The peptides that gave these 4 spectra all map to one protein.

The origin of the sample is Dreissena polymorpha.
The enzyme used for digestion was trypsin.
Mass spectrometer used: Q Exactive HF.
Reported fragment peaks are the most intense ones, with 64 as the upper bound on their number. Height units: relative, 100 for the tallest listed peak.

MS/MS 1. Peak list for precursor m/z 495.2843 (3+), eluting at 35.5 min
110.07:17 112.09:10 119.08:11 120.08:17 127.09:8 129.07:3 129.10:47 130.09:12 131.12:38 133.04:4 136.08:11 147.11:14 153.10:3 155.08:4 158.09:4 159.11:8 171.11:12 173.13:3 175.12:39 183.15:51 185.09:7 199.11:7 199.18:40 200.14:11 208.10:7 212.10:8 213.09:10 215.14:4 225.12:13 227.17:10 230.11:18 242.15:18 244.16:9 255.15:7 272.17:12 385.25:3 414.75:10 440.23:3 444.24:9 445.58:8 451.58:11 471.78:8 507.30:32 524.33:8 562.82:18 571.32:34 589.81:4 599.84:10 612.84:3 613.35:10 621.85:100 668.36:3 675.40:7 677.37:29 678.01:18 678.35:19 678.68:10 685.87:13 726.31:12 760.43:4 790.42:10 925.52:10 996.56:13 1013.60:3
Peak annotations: y1 at 175.12 | y2 at 272.17 | y3 at 385.25 | y7²⁺ at 414.75 | y8²⁺ at 471.78 | y9 at 1013.60 | y9²⁺ at 507.30 | y10²⁺ at 571.32 | y11²⁺ at 621.85 | y12²⁺ at 685.87 | b2 at 242.15 | y1-NH3 at 158.09 | y2-NH3 at 255.15 | y4-NH3 at 524.33 | y8-NH3 at 925.52 | y9-NH3 at 996.56 | y10-NH3²⁺ at 562.82 | y11-H2O²⁺ at 612.84 | y12-NH3²⁺ at 677.37 | b2-NH3 at 225.12 | int. QT-H2O at 212.10 | int. QT at 230.11 | R-NH3 immonium at 112.09
Peptide candidates:
1) LQTQANSSIRIPR 99%

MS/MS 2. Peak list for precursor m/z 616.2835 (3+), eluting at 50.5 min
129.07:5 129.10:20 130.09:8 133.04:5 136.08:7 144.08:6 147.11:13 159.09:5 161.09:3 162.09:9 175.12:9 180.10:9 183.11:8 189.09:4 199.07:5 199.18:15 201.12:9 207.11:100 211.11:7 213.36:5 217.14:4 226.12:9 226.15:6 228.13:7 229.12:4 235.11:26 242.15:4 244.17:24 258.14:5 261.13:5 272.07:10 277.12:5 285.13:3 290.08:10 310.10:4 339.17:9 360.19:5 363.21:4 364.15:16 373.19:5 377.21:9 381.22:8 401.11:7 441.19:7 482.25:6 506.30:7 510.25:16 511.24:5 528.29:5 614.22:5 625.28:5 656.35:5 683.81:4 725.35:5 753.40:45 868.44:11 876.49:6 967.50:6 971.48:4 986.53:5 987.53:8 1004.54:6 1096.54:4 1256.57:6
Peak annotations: y1 at 147.11 | y2 at 244.17 | y3 at 381.22 | y4 at 528.29 | y5 at 656.35 | y6 at 753.40 | y6²⁺ at 377.21 | y7 at 868.44 | y8 at 967.50 | y9 at 1096.54 | y10 at 1256.57 | b2 at 235.11 | b3 at 364.15 | y1-H2O at 129.10 | y1-NH3 at 130.09 | y2-H2O at 226.15 | y3-H2O at 363.21 | y11-H2O²⁺ at 683.81 | a2 at 207.11 | int. EV-CO at 201.12 | int. EV-H2O at 211.11 | int. PQ at 226.12 | int. VQ at 228.13 | int. EV at 229.12 | int. C[Carbamidomethyl]E-H2O at 272.07 | int. FE at 277.12 | int. FH at 285.13 | int. C[Carbamidomethyl]E at 290.08 | int. PQF at 373.19 | int. PQFH at 510.25 | C(cam) immonium at 133.04
Peptide candidates:
1) SFEVQC[Carbamidomethyl]EVDPQFHPK 99%

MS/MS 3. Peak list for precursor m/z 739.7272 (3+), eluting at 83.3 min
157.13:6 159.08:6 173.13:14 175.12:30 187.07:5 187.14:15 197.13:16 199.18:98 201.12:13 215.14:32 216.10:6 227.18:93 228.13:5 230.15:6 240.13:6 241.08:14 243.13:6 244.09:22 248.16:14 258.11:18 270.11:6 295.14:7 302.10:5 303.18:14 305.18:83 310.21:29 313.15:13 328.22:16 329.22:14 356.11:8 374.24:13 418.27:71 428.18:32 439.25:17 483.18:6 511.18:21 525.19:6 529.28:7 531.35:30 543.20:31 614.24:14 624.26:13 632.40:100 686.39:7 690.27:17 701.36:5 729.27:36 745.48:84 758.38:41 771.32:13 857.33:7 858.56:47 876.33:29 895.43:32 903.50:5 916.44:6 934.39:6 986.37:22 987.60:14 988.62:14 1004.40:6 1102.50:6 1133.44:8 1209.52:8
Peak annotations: y2 at 248.16 | y3 at 305.18 | y4 at 418.27 | y5 at 531.35 | y6 at 632.40 | y7 at 745.48 | y8 at 858.56 | y9 at 987.60 | b2 at 227.18 | b3 at 374.24 | b6 at 686.39 | b8 at 916.44 | b10 at 1102.50 | y2-H2O at 230.15 | y4-NH3²⁺ at 201.12 | a2 at 199.18 | int. GT at 159.08 | int. DA at 187.07 | int. IT-CO at 187.14 | int. IT-H2O at 197.13 | int. IT at 215.14 | int. SQ at 216.10 | int. EL at 243.13 | int. QD at 244.09 | int. QE at 258.11 | int. PSQ-H2O at 295.14 | int. DDA at 302.10 | int. LIT-H2O at 310.21 | int. PSQ at 313.15 | int. LIT at 328.22 | int. PSQD at 428.18 | int. PSQDD at 543.20 | int. PSQDDA at 614.24
Peptide candidates:
1) IIFPSQDDADQELITIIGTK 99%

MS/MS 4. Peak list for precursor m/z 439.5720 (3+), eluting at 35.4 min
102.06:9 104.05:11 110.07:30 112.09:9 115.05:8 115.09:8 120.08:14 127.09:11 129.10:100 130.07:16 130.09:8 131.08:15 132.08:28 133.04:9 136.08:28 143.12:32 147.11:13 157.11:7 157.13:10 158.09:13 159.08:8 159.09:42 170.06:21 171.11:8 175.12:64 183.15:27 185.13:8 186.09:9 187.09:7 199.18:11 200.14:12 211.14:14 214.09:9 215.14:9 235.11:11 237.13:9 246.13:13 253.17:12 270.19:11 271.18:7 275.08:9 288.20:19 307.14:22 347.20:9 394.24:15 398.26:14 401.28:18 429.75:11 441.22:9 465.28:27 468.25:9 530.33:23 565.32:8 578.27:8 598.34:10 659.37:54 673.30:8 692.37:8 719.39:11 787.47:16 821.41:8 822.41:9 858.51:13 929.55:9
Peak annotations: y1 at 175.12 | y2 at 288.20 | y3 at 401.28 | y4 at 530.33 | y5 at 659.37 | y6 at 787.47 | y6²⁺ at 394.24 | y7 at 858.51 | y7²⁺ at 429.75 | y8 at 929.55 | y8²⁺ at 465.28 | b2 at 275.08 | y1-H2O at 157.11 | y1-NH3 at 158.09 | y2-H2O at 270.19 | y2-NH3 at 271.18 | E immonium at 102.06 | R-NH3 immonium at 112.09 | C(cam) immonium at 133.04
Peptide candidates:
1) NC[Carbamidomethyl]LAAKEEILR 99%

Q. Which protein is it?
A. K Homology domain-containing protein (DPMN_129122, A0A9D4H8G3).

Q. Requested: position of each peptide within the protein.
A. LQTQANSSIRIPR (69-81), IIFPSQDDADQELITIIGTK (683-702), SFEVQCEVDPQFHPK (962-976), NCLAAKEEILR (1017-1027).

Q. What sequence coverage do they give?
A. Of 1188 residues, they cover 59 (5%).